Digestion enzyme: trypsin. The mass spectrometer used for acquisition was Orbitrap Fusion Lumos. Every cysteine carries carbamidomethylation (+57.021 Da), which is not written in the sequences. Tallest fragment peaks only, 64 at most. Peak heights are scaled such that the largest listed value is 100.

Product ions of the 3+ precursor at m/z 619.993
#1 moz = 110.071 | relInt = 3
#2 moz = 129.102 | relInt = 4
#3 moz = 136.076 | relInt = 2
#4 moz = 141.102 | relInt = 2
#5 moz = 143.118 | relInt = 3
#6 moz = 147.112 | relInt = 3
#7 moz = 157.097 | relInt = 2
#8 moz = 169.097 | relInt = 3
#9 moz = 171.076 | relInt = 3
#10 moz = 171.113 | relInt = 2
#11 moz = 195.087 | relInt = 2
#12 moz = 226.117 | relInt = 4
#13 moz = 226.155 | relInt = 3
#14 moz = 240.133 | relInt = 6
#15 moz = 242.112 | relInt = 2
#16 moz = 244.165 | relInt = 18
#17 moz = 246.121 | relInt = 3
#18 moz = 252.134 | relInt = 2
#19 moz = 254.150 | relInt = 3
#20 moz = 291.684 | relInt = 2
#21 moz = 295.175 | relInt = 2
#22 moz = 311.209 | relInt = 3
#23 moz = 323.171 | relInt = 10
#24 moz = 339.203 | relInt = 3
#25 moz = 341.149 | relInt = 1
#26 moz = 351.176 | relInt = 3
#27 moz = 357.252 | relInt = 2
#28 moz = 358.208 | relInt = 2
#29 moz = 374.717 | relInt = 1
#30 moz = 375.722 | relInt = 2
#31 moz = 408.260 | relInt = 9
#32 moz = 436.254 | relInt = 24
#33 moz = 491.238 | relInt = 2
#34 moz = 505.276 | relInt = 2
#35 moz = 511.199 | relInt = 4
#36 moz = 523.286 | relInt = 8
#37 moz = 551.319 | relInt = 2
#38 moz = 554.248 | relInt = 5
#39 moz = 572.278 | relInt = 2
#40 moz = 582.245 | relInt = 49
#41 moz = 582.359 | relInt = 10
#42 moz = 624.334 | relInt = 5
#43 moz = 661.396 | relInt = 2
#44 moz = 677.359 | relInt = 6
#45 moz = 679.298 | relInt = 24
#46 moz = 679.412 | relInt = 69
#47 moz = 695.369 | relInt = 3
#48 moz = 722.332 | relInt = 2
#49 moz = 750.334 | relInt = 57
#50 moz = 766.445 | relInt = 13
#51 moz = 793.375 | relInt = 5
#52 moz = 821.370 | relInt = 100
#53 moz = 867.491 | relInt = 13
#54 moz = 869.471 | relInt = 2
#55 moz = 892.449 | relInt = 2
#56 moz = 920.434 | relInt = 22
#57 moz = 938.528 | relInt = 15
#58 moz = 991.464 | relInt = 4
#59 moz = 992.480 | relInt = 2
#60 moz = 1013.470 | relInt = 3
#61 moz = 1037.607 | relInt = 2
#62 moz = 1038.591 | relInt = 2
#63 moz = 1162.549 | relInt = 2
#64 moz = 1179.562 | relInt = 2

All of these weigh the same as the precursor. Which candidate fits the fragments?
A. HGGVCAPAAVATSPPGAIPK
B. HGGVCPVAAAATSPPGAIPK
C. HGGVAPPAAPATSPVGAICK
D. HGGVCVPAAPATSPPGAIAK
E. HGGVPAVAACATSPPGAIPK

Answer: A
The b and y ions that match come to 17 for A, 15 for B, 3 for C, 4 for D and 14 for E.

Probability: 99%
What each peak is: 147.112: y1; 244.165: y2; 357.252: y3; 582.359: y6; 291.684: y6++; 679.412: y7; 766.445: y8; 867.491: y9; 938.528: y10; 195.087: b2; 351.176: b4; 582.245: b6; 679.298: b7; 750.334: b8; 821.370: b9; 920.434: b10; 1179.562: b13; 129.102: y1-H2O; 226.155: y2-H2O; 374.717: y8-H2O++; 554.248: a6; 793.375: a9; 892.449: a10; 141.102: internal-AP-CO; 143.118: internal-AV-CO; 157.097: internal-GV; 169.097: internal-AP; 171.113: internal-AV; 226.117: internal-PGA; 240.133: internal-APA; 252.134: internal-PPG; 323.171: internal-PPGA; 339.203: internal-PAAV; 436.254: internal-PPGAI; 110.071: immonium H